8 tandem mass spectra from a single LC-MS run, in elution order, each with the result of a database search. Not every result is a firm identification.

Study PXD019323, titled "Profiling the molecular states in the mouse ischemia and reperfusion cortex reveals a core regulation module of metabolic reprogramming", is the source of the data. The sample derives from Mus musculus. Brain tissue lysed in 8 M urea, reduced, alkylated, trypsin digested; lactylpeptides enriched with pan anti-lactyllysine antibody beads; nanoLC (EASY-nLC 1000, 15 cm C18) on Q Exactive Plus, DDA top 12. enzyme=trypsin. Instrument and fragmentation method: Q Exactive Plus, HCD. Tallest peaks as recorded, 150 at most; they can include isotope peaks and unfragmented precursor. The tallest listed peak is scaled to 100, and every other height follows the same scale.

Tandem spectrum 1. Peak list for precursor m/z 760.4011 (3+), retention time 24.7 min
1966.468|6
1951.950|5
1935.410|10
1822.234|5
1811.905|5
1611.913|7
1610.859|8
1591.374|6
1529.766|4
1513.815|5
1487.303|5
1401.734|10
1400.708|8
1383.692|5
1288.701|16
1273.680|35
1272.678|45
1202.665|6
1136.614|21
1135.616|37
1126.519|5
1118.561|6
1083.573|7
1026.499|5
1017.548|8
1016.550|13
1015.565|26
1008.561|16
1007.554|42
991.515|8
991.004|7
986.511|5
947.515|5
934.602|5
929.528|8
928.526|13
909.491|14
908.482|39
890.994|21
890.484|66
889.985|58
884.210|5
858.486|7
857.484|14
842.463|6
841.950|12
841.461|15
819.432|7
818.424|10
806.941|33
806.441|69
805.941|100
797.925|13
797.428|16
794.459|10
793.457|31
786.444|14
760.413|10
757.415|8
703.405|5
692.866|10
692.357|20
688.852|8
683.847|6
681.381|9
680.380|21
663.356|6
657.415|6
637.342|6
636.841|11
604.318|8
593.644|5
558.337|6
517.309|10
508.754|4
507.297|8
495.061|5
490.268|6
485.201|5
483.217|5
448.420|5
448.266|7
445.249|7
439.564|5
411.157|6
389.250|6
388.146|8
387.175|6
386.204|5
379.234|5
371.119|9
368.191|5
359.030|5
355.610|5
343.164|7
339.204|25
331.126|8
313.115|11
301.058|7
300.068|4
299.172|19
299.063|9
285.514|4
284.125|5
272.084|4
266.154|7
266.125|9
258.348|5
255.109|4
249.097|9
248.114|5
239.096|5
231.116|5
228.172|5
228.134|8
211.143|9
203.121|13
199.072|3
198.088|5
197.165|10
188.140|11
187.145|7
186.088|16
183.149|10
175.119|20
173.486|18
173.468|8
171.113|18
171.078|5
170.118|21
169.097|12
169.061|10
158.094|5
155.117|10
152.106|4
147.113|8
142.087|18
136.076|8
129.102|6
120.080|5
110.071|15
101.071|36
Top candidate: LGQSDPAPLQHQVDIYQK(+86.04)R, strong, 90%
PTMs: hydroxyisobutyrylation on K18 | Formula: C100H159N29O32 | Share of listed intensity explained: 64% | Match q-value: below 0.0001 | Residues whose order the peaks leave open: L1-G2
Fragment annotation: y12^2 = 805.941; y12^2+i = 806.441; y14^2+i = 890.484; y14^2 = 889.985; y9 = 1272.678; y7 = 1007.554; y6 = 908.482; y8 = 1135.616; immonium Q = 101.071; y9+i = 1273.680; y12^2+2i = 806.941; y5 = 793.457; PLQ internal = 339.204; y4 = 680.380; y8+i = 1136.614; y14^2+2i = 890.994; y10-NH3^2 = 692.357; y1 = 175.119; b3 = 299.172; b2 = 171.113; GQ internal = 186.088; y12-NH3^2 = 797.428; y7+i = 1008.561; y13^2 = 841.461; immonium H = 110.071; y6+i = 909.491; y12-NH3^2+i = 797.925; PA internal = 169.097; QSD-H2O internal = 313.115; y9^2 = 636.841; y5+i = 794.459; PL-CO internal = 183.149; y3 = 517.309; QH internal = 266.125; y4+i = 681.381; PL internal = 211.143; PLQHQ internal = 604.318; QV internal = 228.134; y16^2+i = 991.515; y12 = 1610.859; y10 = 1400.708; PAPLQ internal = 507.297; GQSD internal = 388.146; immonium Y = 136.076; QSD internal = 331.126; y11^2 = 757.415; y16^2 = 991.004; QVD internal = 343.164; y2 = 389.250; y9^2+i = 637.342; y4-NH3 = 663.356; y11 = 1513.815; b4 = 386.204; b5-H2O = 483.217; b4-H2O = 368.191; y10-NH3 = 1383.692; PAPL internal = 379.234; DPA internal = 284.125; y1-NH3 = 158.094

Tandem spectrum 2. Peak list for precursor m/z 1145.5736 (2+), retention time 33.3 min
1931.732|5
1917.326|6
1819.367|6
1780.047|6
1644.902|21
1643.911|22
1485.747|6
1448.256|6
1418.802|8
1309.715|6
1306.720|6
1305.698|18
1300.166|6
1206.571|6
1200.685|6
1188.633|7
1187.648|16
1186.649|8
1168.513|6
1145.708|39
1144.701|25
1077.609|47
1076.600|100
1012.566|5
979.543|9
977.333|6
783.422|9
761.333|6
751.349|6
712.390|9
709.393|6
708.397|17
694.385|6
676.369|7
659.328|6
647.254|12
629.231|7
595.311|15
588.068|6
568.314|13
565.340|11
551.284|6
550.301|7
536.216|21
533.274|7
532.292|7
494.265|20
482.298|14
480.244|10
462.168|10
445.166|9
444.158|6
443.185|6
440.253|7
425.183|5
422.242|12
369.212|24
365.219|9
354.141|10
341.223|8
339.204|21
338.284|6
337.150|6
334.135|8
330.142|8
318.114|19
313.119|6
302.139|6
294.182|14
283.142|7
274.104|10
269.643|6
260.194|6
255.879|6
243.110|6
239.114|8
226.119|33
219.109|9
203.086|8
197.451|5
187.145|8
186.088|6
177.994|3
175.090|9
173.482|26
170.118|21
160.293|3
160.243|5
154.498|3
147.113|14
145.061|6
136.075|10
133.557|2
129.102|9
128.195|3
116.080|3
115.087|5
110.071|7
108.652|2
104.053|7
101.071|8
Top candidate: MADSGGQPQLTQPGK(+86.04)LTEAFK, strong, 90%
PTMs: hydroxyisobutyrylation on K15 | Formula: C99H160N26O34S | Share of listed intensity explained: 50% | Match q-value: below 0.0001 | Organism: Mus musculus | Residues whose order the peaks leave open: M1-A2, S4-G5, G6-Q7, P8-Q9, T11-Q12, G14-K15
Fragment annotation: y9 = 1076.600; y9+i = 1077.609; PGK(+86.04) internal = 369.212; y14 = 1643.911; PQL internal = 339.204; y14+i = 1644.902; y4 = 494.265; b3 = 318.114; y11 = 1305.698; y6 = 708.397; y10-NH3 = 1187.648; y5 = 595.311; PGK(+86.04)L internal = 482.298; y1 = 147.113; y2 = 294.182; PQLTQ internal = 568.314; b7 = 647.254; ADS internal = 274.104; b5 = 462.168; y3 = 365.219; y8 = 979.543; y1-H2O = 129.102; a2 = 175.090; PGK(+86.04)LTE internal = 712.390; y12 = 1418.802; b2 = 203.086; SGGQ internal = 330.142; immonium Q = 101.071; y10-H2O = 1186.649; immonium M = 104.053; PQLT internal = 440.253; GQP internal = 283.142; b7-H2O = 629.231; b5-H2O = 444.158; GGQ internal = 243.110

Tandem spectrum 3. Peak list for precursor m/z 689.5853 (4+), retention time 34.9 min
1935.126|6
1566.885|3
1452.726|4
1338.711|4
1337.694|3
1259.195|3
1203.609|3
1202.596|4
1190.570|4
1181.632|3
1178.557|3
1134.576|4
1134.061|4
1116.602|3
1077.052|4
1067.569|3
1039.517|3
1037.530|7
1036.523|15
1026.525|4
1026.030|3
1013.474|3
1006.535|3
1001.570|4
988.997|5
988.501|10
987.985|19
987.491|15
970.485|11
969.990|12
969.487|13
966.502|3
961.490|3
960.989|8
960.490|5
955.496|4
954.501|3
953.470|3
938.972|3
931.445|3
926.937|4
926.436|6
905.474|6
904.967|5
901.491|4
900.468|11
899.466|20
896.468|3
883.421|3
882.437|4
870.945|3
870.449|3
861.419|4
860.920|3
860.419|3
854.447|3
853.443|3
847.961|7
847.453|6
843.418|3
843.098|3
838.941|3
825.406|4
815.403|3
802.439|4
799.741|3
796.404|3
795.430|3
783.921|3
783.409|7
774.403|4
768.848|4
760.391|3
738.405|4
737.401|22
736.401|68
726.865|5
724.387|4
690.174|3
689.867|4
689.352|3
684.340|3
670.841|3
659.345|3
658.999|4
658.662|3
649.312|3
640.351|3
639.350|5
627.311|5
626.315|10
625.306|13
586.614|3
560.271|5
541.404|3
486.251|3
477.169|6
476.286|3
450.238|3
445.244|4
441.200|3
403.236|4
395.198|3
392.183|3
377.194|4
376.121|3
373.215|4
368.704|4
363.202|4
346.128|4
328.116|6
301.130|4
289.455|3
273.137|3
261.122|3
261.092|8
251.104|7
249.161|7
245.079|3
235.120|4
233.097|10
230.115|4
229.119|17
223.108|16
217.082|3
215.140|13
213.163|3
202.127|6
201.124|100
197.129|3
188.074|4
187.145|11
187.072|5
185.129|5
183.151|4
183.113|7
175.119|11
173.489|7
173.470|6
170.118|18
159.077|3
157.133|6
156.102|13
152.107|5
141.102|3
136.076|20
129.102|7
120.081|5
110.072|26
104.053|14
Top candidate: DIMEDTIEDKLDTK(+72.02)HYPYISTR, strong, 85%
PTMs: lactylation on K14 | Formula: C120H187N29O43S | Share of listed intensity explained: 56% | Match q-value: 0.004 | Organism: Mus musculus | Residues whose order the peaks leave open: D1-I2, M3-E4, D5-T6, T13-K14, S20-T21
Fragment annotation: a2 = 201.124; y6 = 736.401; immonium H = 110.072; y6+i = 737.401; y7 = 899.466; immonium Y = 136.076; b2 = 229.119; y8 = 1036.523; immonium M = 104.053; TI internal = 215.140; y15^2 = 969.487; y15^2+i = 969.990; TI-CO internal = 187.145; y1 = 175.119; y15^2+2i = 970.485; y7+i = 900.468; ME-CO internal = 233.097; ME internal = 261.092; y15-H2O^2+i = 960.989; y12^2 = 783.409; y8+i = 1037.530; y13^2+i = 847.961; y13^2 = 847.453; EDT-H2O internal = 328.116; a2+i = 202.127; MEDT internal = 477.169; y14^2+i = 905.474; y11^2 = 726.865; y14^2 = 904.967; y15-H2O^2 = 960.490; y5 = 639.350; y11 = 1452.726; EDT internal = 346.128; y6^2 = 368.704; y3 = 363.202; y6+2i = 738.405; y16^2+i = 1026.525; y18^2 = 1134.061; y12-H2O^2 = 774.403; HY internal = 301.130; y7-NH3 = 882.437; b14^2+2i = 861.419; y10 = 1337.694; HY-CO internal = 273.137; TI-H2O internal = 197.129; y15-H2O^2+2i = 961.490; y7^2 = 450.238; y16^2 = 1026.030; y4 = 476.286; MED internal = 376.121; ED internal = 245.079; b14^2+i = 860.920; DT internal = 217.082; y13-NH3^2 = 838.941; b14^2 = 860.419; YP internal = 261.122; y5+i = 640.351

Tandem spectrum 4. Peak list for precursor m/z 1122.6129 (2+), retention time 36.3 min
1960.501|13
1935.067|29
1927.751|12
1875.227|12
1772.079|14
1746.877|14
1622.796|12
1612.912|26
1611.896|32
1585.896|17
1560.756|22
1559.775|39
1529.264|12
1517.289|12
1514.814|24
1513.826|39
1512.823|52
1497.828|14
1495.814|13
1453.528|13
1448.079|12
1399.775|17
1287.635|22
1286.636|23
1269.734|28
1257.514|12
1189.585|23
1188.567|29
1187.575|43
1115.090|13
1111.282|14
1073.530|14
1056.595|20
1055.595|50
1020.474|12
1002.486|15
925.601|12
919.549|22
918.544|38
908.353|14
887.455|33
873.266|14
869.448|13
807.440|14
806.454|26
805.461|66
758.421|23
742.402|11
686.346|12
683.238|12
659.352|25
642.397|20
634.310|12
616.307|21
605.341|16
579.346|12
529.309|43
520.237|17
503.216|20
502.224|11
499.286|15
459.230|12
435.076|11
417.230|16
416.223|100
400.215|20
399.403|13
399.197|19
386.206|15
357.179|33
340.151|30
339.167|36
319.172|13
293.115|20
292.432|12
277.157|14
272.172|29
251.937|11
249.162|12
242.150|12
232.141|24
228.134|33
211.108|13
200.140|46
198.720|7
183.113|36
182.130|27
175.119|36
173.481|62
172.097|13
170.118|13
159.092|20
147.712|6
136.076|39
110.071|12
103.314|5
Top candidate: QVEYLVNEK(+86.04)HIYLLPSGR, strong, 90%
PTMs: hydroxyisobutyrylation on K9 | Formula: C103H162N26O30 | Share of listed intensity explained: 49% | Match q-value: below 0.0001 | Organism: Mus musculus | Residues whose order the peaks leave open: Q1-V2, N7-E8
Fragment annotation: y4 = 416.223; y7 = 805.461; y12 = 1512.823; y9 = 1055.595; a2 = 200.140; y5 = 529.309; immonium Y = 136.076; y12+i = 1513.826; y8 = 918.544; y1 = 175.119; b3-H2O = 339.167; b3 = 357.179; b2 = 228.134; y13 = 1611.896; b3-NH3 = 340.151; y10 = 1269.734; y13^2 = 806.454; y13+i = 1612.912; y2 = 232.141; y8+i = 919.549; b5-NH3 = 616.307; y9+i = 1056.595; EY internal = 293.115; b4-NH3 = 503.216; y6 = 642.397; y4-NH3 = 399.197; b4 = 520.237; y4+i = 417.230; YL internal = 277.157; b2-NH3 = 211.108; y12-NH3 = 1495.814; y3 = 319.172; immonium H = 110.071; YL-CO internal = 249.162; b4-H2O = 502.224

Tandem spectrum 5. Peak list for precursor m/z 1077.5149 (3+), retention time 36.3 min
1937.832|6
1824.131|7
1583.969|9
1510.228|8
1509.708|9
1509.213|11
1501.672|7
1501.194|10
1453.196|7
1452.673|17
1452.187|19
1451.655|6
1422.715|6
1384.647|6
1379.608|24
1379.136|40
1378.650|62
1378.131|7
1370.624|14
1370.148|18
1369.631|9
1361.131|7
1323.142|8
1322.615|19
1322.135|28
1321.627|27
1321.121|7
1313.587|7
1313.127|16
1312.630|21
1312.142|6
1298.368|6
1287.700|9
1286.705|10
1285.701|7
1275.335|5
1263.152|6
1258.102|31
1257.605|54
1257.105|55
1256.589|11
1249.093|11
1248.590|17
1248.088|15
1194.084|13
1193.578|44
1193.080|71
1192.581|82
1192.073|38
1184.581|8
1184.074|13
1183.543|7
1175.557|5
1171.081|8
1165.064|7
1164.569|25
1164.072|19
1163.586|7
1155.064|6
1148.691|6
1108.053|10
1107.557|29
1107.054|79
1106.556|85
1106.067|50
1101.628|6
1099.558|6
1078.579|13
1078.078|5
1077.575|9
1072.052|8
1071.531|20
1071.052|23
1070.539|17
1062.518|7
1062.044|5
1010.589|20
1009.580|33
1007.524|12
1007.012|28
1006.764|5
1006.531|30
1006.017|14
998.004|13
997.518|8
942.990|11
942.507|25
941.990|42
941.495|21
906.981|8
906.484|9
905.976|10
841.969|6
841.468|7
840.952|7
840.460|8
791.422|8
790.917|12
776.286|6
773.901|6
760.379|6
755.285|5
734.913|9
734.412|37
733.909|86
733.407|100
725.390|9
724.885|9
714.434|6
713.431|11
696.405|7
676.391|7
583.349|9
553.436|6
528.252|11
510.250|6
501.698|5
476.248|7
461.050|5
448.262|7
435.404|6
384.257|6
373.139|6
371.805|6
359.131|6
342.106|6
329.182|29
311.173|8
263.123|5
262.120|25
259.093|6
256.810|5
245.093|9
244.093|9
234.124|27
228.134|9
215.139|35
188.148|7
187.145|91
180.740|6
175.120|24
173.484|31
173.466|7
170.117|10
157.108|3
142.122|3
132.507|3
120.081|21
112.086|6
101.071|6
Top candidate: TLNFNEEGDAEEAMVDNWRPAQPLK(+86.04)NR, strong, 85%
PTMs: hydroxyisobutyrylation on K25 | Formula: C138H212N40O48S | Share of listed intensity explained: 51% | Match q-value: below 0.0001 | Organism: Mus musculus | Residues whose order the peaks leave open: T1-L2, P20-Q22, P23-N26
Fragment annotation: y11^2 = 733.407; a2 = 187.145; y11^2+i = 733.909; y20^2+i = 1192.581; y20^2+2i = 1193.080; y18^2 = 1106.067; y20^2+3i = 1193.578; y15^2+i = 941.990; y20^2 = 1192.073; y11^2+2i = 734.412; b2 = 215.139; y8 = 1009.580; b3 = 329.182; NF-CO internal = 234.124; NF internal = 262.120; y1 = 175.120; y22-NH3^2 = 1312.630; y15^2 = 941.495; immonium F = 120.081; p-H2O^3 = 1071.531; y8+i = 1010.589; y17^2 = 1070.539; y21-NH3^2+i = 1248.590; y22-NH3^2+i = 1313.127; y21-NH3^2 = 1248.088; y16^2 = 1006.017; y12^2 = 790.917; y21-NH3^2+2i = 1249.093; y21^2 = 1256.589; y5 = 713.431; y14^2 = 905.976; y14^2+i = 906.484; LN internal = 228.134; y11-NH3^2+i = 725.390; y9^2 = 583.349; y11-NH3^2 = 724.885; y23-NH3^2 = 1369.631; NE internal = 244.093; y11^2+3i = 734.913; b3-H2O = 311.173; y12^2+i = 791.422; y14^2+2i = 906.981; y16-NH3^2 = 997.518; y13^2 = 840.460; b4 = 476.248; y22^2 = 1321.121; y5-NH3 = 696.405; a2+i = 188.148; y10^2 = 676.391; y7-NH3^2 = 448.262; y23^2 = 1378.131; y19^2 = 1163.586; y20-NH3^2 = 1183.543; immonium R-NH3 = 112.086; NEE internal = 373.139; y5+i = 714.434; y19-NH3^2 = 1155.064; y22-H2O^2 = 1312.142; EE internal = 259.093; immonium Q = 101.071; y24^2 = 1451.655; y17-NH3^2 = 1062.044; NF internal+i = 263.123; y1-H2O = 157.108

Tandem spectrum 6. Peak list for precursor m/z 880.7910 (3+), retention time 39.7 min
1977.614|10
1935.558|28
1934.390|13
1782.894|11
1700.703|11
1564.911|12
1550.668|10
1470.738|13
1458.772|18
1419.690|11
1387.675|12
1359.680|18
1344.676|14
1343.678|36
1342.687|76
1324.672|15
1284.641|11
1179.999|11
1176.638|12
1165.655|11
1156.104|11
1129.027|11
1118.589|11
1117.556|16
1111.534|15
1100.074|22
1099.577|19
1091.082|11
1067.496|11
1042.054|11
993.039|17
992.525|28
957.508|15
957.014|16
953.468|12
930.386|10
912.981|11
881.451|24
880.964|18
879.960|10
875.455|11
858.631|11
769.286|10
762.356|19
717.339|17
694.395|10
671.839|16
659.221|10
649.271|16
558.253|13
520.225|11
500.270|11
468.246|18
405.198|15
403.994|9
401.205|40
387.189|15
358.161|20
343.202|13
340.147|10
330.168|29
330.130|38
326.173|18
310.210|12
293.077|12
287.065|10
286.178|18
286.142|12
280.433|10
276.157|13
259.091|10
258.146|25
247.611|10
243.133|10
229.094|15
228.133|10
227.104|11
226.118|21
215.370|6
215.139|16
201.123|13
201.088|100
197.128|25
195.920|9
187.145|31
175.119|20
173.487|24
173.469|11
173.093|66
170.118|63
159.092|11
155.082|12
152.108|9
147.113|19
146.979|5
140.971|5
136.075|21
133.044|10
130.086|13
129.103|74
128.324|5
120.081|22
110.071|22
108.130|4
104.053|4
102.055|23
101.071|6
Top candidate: AEEIDVAK(+86.04)DIKPQLELIEDEEK, moderate, 70% or AEEIDVAKDIK(+86.04)PQLELIEDEEK, very weak, 20%
Organism: Mus musculus
Fragment annotation for the first candidate: b2 = 201.088; y11 = 1342.687; y1-H2O = 129.103; a2 = 173.093; AK(+86.04)D internal = 401.205; b3 = 330.130; y11+i = 1343.678; y16^2 = 992.525; y2-H2O = 258.146; immonium E = 102.055; y18^2+i = 1100.074; EID internal = 358.161; y18^2 = 1099.577; y6 = 762.356; y1 = 147.113; PQLE internal = 468.246; y11^2 = 671.839; y15^2 = 957.014; y5 = 649.271; y9 = 1117.556; y3 = 405.198; y3-H2O = 387.189; y11-H2O = 1324.672; y15^2+i = 957.508; y11+2i = 1344.676; y2 = 276.157; y1-NH3 = 130.086; DVA internal = 286.142; y17^2 = 1042.054; DVAK(+86.04) internal = 500.270; b19^2 = 1118.589; y4 = 520.225; y18-NH3^2 = 1091.082; y19^2 = 1156.104; immonium Q = 101.071

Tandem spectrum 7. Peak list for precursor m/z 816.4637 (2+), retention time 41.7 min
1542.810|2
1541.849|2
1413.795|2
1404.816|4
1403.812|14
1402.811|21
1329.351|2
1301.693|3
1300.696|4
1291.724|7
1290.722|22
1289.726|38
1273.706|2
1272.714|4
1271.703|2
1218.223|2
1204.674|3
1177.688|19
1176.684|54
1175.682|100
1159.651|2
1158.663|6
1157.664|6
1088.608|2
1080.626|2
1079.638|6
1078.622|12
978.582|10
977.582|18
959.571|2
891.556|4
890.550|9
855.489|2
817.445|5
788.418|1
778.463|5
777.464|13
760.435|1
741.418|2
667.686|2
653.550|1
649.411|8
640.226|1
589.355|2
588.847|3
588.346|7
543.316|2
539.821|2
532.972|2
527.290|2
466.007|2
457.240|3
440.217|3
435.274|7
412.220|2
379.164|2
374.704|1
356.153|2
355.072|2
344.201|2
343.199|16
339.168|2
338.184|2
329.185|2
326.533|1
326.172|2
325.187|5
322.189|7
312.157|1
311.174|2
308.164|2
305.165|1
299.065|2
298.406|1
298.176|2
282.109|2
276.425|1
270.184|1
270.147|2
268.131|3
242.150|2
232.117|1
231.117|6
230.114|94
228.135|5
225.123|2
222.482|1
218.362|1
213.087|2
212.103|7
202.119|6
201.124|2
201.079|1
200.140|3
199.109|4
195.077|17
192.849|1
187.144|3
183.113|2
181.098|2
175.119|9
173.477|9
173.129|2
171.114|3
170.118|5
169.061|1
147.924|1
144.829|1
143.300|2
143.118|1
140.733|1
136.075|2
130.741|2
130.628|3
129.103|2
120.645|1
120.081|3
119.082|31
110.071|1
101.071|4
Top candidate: TQLNPTSLQK(+86.04)LFR, strong, 90%
PTMs: hydroxyisobutyrylation on K10 | Formula: C73H122N20O22 | Share of listed intensity explained: 77% | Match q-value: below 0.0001 | Residues whose order the peaks leave open: T1-Q2
Fragment annotation: y9 = 1175.682; b2 = 230.114; y9+i = 1176.684; y10 = 1289.726; y10+i = 1290.722; y11 = 1402.811; y9+2i = 1177.688; y7 = 977.582; b3 = 343.199; y11+i = 1403.812; y5 = 777.464; y8 = 1078.622; y7+i = 978.582; y1 = 175.119; y6 = 890.550; y4 = 649.411; y2 = 322.189; b2-H2O = 212.103; y3 = 435.274; y10+2i = 1291.724; y9^2 = 588.346; y9-H2O = 1157.664; y9-H2O+i = 1158.663; b2+i = 231.117; a2 = 202.119; b3-H2O = 325.187; y5+i = 778.463; LN internal = 228.135; immonium Q = 101.071; y6+i = 891.556; PT internal = 199.109; y11+2i = 1404.816; b4 = 457.240; y9^2+i = 588.847; b4-NH3 = 440.217; LN-CO internal = 200.140; PT-CO internal = 171.114; immonium F = 120.081; b3-NH3 = 326.172; SLQ internal = 329.185; b3+i = 344.201; SL-H2O internal = 183.113; y10-H2O = 1271.703; y7-H2O = 959.571; SLQK(+86.04) internal = 543.316; PTSLQK(+86.04) internal = 741.418; QL internal = 242.150; b2-NH3 = 213.087; PT-H2O internal = 181.098; SLQ-H2O internal = 311.174; SL internal = 201.124; SL-CO internal = 173.129; y8^2 = 539.821; y5-NH3 = 760.435; y2-NH3 = 305.165

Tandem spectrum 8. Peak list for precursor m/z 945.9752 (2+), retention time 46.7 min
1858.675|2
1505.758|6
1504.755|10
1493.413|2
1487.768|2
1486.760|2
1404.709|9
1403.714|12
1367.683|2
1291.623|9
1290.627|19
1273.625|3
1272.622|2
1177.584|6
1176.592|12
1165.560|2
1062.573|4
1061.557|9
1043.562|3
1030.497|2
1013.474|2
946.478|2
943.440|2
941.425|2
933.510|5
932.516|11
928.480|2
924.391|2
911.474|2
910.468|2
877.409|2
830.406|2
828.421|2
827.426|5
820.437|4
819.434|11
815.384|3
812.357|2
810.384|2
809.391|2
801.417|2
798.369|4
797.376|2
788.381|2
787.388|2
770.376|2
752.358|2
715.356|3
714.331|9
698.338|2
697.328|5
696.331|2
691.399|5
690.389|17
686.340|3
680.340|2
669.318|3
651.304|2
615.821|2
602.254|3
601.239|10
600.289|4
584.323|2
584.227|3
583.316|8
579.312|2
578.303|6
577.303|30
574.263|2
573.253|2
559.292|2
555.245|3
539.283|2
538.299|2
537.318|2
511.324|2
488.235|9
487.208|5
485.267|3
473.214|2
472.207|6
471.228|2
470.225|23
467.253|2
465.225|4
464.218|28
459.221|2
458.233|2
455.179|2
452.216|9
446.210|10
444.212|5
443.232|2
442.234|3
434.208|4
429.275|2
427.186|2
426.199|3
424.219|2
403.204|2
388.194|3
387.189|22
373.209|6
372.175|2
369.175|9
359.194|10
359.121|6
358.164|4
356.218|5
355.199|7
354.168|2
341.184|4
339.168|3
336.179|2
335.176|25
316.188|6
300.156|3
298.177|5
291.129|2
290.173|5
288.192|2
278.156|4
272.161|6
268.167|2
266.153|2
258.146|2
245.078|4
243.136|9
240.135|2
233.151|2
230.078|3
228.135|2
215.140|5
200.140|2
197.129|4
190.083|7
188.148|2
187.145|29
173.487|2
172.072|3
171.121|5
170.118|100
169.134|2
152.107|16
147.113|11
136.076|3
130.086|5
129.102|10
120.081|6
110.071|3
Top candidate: DGK(+86.04)TLNDELEIIEGMK, strong, 90%
PTMs: hydroxyisobutyrylation on K3 | Formula: C80H135N19O31S | Share of listed intensity explained: 58% | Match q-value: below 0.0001 | Organism: Mus musculus | Residues whose order the peaks leave open: D1-K3
Fragment annotation: y5 = 577.303; TL-CO internal = 187.145; y4 = 464.218; y3 = 335.176; b4-H2O = 470.225; b3 = 387.189; y11 = 1290.627; y6 = 690.389; y12 = 1403.714; y10 = 1176.592; y7 = 819.434; y1 = 147.113; y8 = 932.516; y4-H2O = 446.210; y13 = 1504.755; a3 = 359.194; y1-H2O = 129.102; b3-H2O = 369.175; y9 = 1061.557; b4 = 488.235; EL internal = 243.136; y12+i = 1404.709; y11+i = 1291.623; b5-H2O = 583.316; GK(+86.04)T-H2O internal = 355.199; LNDE internal = 472.207; GK(+86.04)T internal = 373.209; GK(+86.04) internal = 272.161; y13+i = 1505.758; NDE internal = 359.121; K(+86.04)T internal = 316.188; y5+i = 578.303; TLND internal = 444.212; DELE internal = 487.208; K(+86.04)T-H2O internal = 298.177; TL internal = 215.140; LEI internal = 356.218; y1-NH3 = 130.086; DEL internal = 358.164; y4+i = 465.225; y2 = 278.156; y7+i = 820.437; DE internal = 245.078; TL-H2O internal = 197.129; ND internal = 230.078; b3+i = 388.194; IEG internal = 300.156; y3+i = 336.179; LN internal = 228.135; ELE internal = 372.175; b5-H2O+i = 584.323; LNDE internal+i = 473.214; b4-H2O+i = 471.228; b8-H2O = 941.425; y5-H2O = 559.292; LN-CO internal = 200.140; TL-CO internal+i = 188.148; y7-H2O = 801.417; ELE-H2O internal = 354.168; y13-H2O = 1486.760; y13-H2O+i = 1487.768; y11-H2O = 1272.622; K(+86.04)TL internal = 429.275; K(+86.04)T-CO internal = 288.192; b13-NH3^2 = 770.376